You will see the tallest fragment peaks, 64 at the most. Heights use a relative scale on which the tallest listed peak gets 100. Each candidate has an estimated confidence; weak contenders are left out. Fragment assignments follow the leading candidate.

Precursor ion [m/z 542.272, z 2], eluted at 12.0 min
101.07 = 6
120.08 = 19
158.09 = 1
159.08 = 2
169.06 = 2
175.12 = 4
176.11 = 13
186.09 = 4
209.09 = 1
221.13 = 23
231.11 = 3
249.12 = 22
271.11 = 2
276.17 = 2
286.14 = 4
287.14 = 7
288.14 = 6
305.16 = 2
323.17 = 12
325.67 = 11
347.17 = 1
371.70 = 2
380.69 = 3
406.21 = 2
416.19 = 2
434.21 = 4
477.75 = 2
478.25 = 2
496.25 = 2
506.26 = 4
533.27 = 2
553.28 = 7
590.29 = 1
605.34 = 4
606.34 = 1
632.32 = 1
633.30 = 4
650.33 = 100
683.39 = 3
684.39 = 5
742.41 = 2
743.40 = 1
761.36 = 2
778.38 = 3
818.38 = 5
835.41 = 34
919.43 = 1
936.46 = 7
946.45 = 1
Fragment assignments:
m/z 175.12: y1
m/z 276.17: y2
m/z 496.25: y4
m/z 553.28: y5
m/z 650.33: y6
m/z 325.67: y6^2+
m/z 778.38: y7
m/z 835.41: y8
m/z 936.46: y9
m/z 249.12: b2
m/z 434.21: b4
m/z 158.09: y1-NH3
m/z 632.32: y6-H2O
m/z 633.30: y6-NH3
m/z 761.36: y7-NH3
m/z 380.69: y7-H2O^2+
m/z 818.38: y8-NH3
m/z 919.43: y9-NH3
m/z 231.11: b2-H2O
m/z 288.14: b3-H2O
m/z 416.19: b4-H2O
m/z 221.13: a2
m/z 406.21: a4
m/z 159.08: int(TG)
m/z 186.09: int(GQ)
m/z 287.14: int(TGQ)
m/z 101.07: immonium Q
m/z 120.08: immonium F
Proposed sequence: FTGQPGGYTR, 0.90
PTMs: none
Source protein: Large ribosomal subunit protein bL17 (rplQ, A0A4P6HNR9)

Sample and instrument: Conditions of this sample: material: cells; genotype: wild type; treatment: electron donor: ethanol; dose: 20 mM; medium: sulfate basal medium with cobalt and vitamin B12; time: mid-exponential phase. The digesting enzyme was trypsin. Instrument used: Orbitrap Exploris 480. Fragmentation used: HCD.